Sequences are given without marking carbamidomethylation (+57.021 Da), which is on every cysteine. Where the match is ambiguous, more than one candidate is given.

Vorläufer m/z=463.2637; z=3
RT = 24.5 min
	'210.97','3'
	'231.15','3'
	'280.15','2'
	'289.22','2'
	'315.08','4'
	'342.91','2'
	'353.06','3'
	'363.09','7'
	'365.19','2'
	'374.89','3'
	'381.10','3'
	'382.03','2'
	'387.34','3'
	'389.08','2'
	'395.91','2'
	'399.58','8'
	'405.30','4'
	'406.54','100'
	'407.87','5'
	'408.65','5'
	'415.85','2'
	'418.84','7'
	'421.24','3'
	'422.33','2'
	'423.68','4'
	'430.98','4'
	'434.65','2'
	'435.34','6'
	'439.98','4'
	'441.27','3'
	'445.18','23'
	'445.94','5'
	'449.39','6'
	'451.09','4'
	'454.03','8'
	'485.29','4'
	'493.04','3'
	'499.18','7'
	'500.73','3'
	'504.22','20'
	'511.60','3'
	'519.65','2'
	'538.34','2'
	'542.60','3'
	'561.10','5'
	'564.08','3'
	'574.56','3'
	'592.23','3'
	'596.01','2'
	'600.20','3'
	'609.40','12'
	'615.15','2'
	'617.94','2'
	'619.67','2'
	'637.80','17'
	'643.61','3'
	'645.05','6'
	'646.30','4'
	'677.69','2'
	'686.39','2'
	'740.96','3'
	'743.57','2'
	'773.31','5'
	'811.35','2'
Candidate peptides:
#1 LGPIAYKLNENR [0.99]
Formula: C62H102N18O18 | Matched intensity: 40% | Bond coverage: 5 of 11 | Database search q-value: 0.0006
Identified fragments:
ion	m/z
y(2)	289.22
y(8)²⁺	504.22
y(10)²⁺	609.40
y(10)³⁺	406.54
y(11)²⁺	637.80
b(7)	743.57

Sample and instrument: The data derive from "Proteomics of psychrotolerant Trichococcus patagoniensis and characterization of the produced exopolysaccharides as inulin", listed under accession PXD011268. The origin of the sample is Trichococcus patagoniensis. The protease used was trypsin. Fragmentation by CID; spectra measured on LTQ Orbitrap. Fragment tolerance: 0.5 m/z.